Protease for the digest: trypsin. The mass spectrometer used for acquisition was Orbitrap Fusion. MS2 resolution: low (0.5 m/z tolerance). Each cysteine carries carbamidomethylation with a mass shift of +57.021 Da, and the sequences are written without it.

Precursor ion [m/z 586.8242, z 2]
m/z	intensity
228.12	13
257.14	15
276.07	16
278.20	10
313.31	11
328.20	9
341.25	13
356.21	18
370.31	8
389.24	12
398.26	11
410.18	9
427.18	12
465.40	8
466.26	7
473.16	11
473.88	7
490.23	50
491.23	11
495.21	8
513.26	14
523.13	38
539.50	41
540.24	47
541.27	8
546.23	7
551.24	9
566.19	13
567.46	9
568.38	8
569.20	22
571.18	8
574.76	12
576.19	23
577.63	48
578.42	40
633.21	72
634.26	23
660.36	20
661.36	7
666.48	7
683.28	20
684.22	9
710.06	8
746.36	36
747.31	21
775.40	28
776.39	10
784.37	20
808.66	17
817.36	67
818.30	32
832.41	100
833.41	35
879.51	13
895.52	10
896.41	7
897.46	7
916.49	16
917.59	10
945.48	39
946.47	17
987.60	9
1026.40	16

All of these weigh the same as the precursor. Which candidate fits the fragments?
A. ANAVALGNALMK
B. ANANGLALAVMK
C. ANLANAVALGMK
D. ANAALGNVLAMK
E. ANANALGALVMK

Choice A (ANAVALGNALMK). Count of matched b and y ions: 14 for A, 8 for B, 6 for C, 8 for D and 9 for E.

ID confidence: high
Assignments: y2 +MK at 278.20; y5 +NAL at 576.19; y6 +G at 633.21; y7 +L at 746.36; y8 +A at 817.36; y9 +V at 916.49; y10 +A at 987.60; y11^2 +N at 551.24; b3 +ANA at 257.14; b4 +V at 356.21; b5 +A at 427.18; b6 +L at 540.24; b10 at 895.52; b11 +M at 1026.40; b5-NH3 at 410.18; a4 at 328.20; a8 at 683.28; prec-H2O^2 at 577.63; b6 isotope at 541.27; y6 isotope at 634.26; y7 isotope at 747.31; y8 isotope at 818.30; b10 isotope at 896.41; y9 isotope at 917.59